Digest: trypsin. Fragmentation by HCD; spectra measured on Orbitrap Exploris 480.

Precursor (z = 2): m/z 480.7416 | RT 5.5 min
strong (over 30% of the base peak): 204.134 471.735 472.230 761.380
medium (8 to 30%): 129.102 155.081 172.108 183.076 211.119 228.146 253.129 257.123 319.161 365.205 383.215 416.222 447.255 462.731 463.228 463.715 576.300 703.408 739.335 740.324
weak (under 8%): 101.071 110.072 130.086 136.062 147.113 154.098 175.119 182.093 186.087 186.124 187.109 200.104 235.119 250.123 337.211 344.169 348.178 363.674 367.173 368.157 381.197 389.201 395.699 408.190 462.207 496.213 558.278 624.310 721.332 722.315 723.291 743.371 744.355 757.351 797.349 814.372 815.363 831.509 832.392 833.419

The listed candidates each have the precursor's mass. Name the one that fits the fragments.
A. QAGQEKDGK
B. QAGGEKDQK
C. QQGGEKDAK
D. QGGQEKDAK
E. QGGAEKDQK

Result: A, QAGQEKDGK.

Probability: 0.99
Peaks accounted for: 472.230 (precursor-NH3^2); 471.735 (precursor-H2O^2); 204.134 (y2); 761.380 (y7); 740.324 (b7-NH3); 129.102 (y1-H2O); 576.300 (y5); 172.108 (a2); 739.335 (b7-H2O); 319.161 (y3); 447.255 (y4); 183.076 (b2-NH3); 257.123 (b3); 368.157 (b4-NH3); 101.071 (a1); 182.093 (b2-H2O); 147.113 (y1); 130.086 (y1-NH3); 814.372 (b8); 797.349 (b8-NH3); 200.104 (b2); 381.197 (y7^2); 186.087 (int. GQ); 744.355 (y7-NH3); 186.124 (y2-H2O); 496.213 (b5-H2O); 624.310 (b6-H2O); 344.169 (y6-NH3^2); 187.109 (y2-NH3); 743.371 (y7-H2O); 367.173 (b4-H2O); 757.351 (b7)